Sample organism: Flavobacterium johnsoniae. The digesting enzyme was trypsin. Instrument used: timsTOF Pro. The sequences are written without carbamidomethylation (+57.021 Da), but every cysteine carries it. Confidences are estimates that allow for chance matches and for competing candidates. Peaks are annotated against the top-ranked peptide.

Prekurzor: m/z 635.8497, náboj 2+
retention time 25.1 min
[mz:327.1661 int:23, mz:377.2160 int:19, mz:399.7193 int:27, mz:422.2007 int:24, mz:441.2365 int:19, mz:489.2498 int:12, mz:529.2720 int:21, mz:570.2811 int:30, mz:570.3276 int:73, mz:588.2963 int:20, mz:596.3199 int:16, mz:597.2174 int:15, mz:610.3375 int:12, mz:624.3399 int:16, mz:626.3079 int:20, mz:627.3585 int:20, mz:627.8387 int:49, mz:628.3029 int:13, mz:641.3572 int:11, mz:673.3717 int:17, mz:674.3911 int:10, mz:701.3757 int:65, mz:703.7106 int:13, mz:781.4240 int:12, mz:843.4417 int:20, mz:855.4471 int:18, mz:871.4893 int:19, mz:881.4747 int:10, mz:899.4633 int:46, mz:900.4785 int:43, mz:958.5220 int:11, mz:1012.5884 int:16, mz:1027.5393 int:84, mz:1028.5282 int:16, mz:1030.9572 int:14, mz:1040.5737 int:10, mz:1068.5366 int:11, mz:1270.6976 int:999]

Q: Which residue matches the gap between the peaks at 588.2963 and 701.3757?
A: The two peaks differ by 113.0794; this matches leucine or isoleucine (L/I), residue mass 113.0841.

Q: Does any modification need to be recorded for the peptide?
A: None to report.

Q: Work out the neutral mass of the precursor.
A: 1269.685 Da, calculated as (m/z − 1.00728) × 2.

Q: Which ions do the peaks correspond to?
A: {"y5": 570.3276, "b5": 588.2963, "b6": 701.3757, "b7++": 399.7193, "b8": 899.4633, "b9": 1027.5393, "b5-H2O": 570.2811, "b8-H2O": 881.4747, "b8-H2O++": 441.2365, "a8": 871.4893, "precursor": 1270.6976}

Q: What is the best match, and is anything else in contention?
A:
1) RQAMTLPTQPK [99%]

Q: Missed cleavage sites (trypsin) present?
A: Missed after R1; count 1.

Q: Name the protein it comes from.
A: Dihydrolipoyl dehydrogenase (SAMN05444388_102205, A0A1M5IQ39), residues 162 to 172.